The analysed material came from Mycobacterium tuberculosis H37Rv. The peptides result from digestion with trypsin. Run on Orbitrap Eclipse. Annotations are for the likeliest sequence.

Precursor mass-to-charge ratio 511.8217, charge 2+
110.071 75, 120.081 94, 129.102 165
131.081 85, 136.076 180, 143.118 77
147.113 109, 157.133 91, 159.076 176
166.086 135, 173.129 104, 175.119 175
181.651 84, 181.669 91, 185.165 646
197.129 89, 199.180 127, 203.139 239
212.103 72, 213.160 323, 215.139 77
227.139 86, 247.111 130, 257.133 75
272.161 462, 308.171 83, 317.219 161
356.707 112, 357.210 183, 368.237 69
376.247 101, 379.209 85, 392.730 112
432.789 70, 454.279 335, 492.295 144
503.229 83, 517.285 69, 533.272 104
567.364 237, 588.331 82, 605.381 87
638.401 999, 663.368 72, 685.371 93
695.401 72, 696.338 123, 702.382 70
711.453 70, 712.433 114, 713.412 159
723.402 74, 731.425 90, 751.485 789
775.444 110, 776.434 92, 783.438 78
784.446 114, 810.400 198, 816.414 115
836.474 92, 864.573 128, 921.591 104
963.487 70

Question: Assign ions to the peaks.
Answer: {"147.113": "y1 +K", "317.219": "y3 +GL", "454.279": "y4 +H", "567.364": "y5 +I", "638.401": "y6 +A", "751.485": "y7 +I", "376.247": "y7++", "864.573": "y8 +L", "432.789": "y8++", "921.591": "y9 +G", "159.076": "b2 +TG", "272.161": "b3 +L", "129.102": "y1-H2O", "131.081": "a2", "308.171": "internal IHG", "379.209": "internal AIHG", "110.071": "Imm-H"}

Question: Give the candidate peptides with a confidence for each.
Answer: TGLIAIHGLK
Conf.: 0.99

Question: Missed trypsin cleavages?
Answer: There are none.

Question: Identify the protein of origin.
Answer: Malate synthase G (glcB, P9WK17), residues 368 to 377.